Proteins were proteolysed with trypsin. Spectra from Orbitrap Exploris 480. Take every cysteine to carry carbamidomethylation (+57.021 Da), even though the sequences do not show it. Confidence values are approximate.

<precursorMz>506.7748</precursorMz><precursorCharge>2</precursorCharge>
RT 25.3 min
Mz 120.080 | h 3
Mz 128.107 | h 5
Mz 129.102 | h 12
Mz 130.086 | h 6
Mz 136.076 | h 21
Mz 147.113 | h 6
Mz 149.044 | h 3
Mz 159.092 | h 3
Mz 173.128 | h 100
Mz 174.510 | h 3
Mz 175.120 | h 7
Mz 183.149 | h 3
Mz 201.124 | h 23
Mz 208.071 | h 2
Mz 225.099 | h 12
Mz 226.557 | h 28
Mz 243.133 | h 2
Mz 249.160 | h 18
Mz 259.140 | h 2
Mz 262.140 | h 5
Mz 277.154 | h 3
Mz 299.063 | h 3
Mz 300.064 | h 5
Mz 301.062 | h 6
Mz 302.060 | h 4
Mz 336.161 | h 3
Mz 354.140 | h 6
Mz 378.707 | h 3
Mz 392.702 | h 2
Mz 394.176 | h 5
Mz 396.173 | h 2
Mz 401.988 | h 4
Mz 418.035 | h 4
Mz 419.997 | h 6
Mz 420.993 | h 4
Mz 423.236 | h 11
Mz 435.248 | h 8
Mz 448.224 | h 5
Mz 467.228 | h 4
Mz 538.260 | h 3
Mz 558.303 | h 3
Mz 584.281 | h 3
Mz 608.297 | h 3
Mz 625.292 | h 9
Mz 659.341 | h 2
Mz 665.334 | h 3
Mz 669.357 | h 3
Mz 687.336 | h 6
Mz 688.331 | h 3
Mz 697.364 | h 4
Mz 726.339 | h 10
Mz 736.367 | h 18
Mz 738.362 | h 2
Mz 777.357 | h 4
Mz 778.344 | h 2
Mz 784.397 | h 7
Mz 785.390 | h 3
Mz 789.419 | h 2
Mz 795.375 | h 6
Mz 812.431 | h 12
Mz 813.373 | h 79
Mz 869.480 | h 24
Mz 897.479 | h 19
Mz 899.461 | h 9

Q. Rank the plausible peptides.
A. {"LSSNREPLP": "very strong, 99%"}

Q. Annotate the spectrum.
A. 173.128 [a2], 201.124 [b2], 392.702 [b7²⁺], 558.303 [b5], 687.336 [b6], 784.397 [b7], 812.431 [y7], 897.479 [b8], 899.461 [y8]
Probable second peptide in the scan: SHELVWDK, 2+, precursor 507.26. Ions: 147.113 [y1], 225.099 [b2], 262.140 [y2], 354.140 [b3], 448.224 [y3], 467.228 [b4], 789.419 [y6]